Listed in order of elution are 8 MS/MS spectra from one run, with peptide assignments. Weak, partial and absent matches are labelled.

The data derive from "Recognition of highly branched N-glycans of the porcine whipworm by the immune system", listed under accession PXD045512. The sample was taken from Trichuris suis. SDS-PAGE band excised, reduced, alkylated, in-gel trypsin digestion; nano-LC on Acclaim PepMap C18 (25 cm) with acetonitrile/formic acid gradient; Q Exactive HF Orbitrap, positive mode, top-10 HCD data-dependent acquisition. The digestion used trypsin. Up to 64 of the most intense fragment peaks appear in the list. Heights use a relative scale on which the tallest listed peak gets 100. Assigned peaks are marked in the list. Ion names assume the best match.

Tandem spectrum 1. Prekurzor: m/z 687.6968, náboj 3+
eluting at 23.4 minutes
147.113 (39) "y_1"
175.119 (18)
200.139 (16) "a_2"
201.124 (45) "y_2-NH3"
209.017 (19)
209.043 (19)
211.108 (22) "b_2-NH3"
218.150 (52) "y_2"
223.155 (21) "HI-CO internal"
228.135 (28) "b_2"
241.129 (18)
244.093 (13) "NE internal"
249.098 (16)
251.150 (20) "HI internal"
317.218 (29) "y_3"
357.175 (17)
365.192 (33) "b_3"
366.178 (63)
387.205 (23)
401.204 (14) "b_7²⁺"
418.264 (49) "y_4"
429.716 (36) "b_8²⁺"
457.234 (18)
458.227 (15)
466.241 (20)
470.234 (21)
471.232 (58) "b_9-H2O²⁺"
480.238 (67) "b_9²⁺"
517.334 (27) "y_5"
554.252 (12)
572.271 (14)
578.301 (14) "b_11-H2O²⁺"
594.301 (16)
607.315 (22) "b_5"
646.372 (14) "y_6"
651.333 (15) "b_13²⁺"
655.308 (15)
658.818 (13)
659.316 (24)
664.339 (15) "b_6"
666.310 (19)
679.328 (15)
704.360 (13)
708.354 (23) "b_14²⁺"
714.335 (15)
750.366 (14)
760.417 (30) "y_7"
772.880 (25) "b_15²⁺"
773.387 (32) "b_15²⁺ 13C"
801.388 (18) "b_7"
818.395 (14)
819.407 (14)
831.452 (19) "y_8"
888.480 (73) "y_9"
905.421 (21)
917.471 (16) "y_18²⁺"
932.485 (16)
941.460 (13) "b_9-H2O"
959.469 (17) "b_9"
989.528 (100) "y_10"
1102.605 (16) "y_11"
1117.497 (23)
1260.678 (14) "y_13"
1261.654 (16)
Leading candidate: VQHIQ[+0.9840]GHGTITGANEVTVAK (probable)

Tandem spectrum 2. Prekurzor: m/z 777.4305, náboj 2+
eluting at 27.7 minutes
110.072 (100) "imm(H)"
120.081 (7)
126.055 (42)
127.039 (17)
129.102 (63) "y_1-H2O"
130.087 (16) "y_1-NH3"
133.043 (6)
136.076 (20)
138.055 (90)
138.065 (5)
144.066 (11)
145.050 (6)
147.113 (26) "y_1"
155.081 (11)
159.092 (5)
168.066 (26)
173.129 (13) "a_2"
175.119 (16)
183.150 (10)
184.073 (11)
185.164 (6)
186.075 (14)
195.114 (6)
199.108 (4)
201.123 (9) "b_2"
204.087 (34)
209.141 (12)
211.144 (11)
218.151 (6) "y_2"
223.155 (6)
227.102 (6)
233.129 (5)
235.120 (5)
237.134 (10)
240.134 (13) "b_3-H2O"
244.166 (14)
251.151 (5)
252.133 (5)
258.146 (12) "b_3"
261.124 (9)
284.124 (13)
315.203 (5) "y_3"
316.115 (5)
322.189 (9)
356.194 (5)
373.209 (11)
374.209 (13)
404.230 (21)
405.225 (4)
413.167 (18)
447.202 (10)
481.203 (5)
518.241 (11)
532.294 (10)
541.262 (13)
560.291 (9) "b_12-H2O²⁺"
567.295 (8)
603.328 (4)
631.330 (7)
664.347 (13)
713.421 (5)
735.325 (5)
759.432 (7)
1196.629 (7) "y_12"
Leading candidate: TVGVGADLSHISTPAK isolated at M+1 (possible)

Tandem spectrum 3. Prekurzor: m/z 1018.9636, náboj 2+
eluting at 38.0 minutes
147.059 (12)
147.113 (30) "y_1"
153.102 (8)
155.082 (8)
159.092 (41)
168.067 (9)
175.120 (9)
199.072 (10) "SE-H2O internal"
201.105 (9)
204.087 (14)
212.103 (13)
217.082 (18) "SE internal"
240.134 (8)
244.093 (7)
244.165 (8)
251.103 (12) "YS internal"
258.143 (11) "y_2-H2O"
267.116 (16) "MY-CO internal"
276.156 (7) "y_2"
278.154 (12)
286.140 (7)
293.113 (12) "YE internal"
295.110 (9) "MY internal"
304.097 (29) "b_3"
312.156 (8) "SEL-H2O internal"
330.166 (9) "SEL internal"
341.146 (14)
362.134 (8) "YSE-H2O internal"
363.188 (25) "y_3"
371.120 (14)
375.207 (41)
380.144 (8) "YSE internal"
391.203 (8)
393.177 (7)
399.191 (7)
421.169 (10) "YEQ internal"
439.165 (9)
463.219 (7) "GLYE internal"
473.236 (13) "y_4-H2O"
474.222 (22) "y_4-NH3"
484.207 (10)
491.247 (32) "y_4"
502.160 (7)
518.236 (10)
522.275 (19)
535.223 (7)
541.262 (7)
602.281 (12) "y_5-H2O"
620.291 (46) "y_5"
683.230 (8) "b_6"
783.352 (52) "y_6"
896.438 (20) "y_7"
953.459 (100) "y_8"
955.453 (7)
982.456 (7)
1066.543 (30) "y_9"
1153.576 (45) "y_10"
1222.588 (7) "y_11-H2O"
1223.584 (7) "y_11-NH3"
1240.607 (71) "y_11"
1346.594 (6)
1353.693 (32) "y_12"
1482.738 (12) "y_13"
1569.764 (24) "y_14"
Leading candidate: GDMYSELSSLGLYEQSEK isolated at M+1 (confident)

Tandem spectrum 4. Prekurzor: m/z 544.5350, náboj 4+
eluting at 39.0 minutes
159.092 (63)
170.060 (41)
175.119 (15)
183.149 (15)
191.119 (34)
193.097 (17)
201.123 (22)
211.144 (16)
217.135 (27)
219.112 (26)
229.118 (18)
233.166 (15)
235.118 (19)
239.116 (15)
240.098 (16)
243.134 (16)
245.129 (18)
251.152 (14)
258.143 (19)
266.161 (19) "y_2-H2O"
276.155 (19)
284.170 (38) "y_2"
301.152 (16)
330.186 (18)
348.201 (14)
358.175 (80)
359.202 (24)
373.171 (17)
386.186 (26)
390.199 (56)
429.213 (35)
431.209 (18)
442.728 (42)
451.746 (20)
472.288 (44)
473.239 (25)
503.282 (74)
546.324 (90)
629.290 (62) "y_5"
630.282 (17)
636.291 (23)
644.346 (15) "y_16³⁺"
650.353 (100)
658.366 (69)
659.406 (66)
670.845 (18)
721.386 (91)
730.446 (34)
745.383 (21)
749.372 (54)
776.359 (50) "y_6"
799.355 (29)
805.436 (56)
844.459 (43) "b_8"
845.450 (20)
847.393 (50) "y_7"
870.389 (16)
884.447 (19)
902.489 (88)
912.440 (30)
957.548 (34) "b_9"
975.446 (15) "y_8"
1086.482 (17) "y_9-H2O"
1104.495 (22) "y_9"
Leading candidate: VGSKPLFDLLEQAFSEEHK isolated at M+1 (confident)

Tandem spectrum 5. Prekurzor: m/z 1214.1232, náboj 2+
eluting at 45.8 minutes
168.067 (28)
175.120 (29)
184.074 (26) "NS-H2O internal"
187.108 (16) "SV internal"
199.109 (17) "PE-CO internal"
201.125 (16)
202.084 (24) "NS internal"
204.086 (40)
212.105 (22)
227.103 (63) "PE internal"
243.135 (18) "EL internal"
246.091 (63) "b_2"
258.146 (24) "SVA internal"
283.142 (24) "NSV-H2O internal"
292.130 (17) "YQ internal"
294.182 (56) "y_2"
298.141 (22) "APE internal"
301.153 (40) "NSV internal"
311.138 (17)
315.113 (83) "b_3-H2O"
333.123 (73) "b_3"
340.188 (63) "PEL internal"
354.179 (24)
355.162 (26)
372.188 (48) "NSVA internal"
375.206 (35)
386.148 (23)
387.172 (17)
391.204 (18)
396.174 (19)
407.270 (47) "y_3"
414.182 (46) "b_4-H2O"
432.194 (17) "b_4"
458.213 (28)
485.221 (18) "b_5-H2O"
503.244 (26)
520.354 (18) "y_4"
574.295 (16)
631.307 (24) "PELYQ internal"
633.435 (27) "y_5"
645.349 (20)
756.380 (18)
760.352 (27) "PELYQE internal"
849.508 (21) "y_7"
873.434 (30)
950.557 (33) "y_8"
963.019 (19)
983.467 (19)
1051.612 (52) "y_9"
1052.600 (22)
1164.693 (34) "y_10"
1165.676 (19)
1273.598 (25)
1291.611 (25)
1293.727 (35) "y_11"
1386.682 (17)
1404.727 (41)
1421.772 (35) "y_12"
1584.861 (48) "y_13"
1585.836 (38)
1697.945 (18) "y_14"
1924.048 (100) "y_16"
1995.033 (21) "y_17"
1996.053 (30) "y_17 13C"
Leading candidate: MNSVAPELYQELTTSELIIFK isolated at M+1 (likely)

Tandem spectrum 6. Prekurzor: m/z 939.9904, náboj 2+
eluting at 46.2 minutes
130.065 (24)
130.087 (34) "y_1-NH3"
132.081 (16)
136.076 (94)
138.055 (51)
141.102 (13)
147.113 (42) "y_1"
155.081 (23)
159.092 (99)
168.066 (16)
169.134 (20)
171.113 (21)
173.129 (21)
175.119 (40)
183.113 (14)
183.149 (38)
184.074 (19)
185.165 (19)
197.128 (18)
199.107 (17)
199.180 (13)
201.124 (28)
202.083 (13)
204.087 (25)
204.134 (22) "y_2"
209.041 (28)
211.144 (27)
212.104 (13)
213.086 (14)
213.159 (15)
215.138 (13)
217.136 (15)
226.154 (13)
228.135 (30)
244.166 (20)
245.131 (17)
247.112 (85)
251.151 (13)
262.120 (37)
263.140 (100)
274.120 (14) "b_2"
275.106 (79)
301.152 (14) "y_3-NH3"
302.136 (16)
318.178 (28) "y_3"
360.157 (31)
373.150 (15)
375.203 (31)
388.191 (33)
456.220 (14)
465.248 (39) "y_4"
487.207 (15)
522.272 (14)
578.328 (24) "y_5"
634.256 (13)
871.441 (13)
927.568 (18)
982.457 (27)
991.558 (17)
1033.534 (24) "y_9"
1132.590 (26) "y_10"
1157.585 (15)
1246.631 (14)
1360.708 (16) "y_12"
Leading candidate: C[+57.0215]ILMDLVNNNLLFNGK isolated at M+1 (confident)

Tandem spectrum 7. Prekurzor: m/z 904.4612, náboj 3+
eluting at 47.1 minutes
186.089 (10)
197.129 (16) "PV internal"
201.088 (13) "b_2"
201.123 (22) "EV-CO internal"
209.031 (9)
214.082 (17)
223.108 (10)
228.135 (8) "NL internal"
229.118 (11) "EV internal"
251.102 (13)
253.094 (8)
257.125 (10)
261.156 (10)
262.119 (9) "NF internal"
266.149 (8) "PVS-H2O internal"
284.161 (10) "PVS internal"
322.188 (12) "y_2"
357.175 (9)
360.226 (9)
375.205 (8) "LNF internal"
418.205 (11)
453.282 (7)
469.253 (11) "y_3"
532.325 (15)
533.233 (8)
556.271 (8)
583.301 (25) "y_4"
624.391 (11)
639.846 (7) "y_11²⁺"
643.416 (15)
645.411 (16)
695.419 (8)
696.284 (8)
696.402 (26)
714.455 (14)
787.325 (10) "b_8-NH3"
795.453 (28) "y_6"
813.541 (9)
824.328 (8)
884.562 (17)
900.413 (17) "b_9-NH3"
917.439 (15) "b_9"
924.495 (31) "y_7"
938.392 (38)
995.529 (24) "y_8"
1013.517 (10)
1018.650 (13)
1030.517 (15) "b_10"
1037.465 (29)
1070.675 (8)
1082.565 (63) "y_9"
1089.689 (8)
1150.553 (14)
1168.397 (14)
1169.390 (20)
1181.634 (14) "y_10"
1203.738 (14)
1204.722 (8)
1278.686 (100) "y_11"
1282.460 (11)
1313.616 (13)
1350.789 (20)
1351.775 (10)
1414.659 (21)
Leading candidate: AEFGDNLGLIVSGSAPVSAEVLNFFR isolated at M+2 (probable)

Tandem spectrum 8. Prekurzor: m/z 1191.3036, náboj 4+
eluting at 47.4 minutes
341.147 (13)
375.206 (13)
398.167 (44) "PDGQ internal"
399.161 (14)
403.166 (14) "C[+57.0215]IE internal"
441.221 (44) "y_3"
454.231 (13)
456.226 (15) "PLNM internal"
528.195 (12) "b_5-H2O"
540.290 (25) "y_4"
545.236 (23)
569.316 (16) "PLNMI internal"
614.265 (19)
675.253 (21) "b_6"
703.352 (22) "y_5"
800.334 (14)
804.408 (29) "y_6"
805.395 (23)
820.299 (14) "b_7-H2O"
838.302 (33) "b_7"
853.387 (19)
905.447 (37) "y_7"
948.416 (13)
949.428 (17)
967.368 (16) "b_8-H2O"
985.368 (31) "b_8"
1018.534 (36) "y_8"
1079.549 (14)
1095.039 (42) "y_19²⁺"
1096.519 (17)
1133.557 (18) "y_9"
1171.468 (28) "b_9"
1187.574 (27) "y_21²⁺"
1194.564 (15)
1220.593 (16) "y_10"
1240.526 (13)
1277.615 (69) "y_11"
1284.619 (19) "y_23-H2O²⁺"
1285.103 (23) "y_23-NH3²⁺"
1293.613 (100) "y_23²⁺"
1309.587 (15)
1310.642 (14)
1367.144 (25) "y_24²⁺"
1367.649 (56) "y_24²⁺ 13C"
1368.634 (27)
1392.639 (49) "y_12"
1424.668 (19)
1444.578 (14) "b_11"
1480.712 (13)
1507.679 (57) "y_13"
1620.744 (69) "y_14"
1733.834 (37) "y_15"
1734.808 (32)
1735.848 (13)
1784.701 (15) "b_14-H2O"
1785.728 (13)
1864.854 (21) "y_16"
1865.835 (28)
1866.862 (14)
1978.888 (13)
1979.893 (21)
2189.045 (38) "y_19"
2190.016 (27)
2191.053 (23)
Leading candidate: GETEEEYFWC[+57.0215]IEQTIIFPDGQPLNMILDDGSDLTTYVHER isolated at M+1 (confident)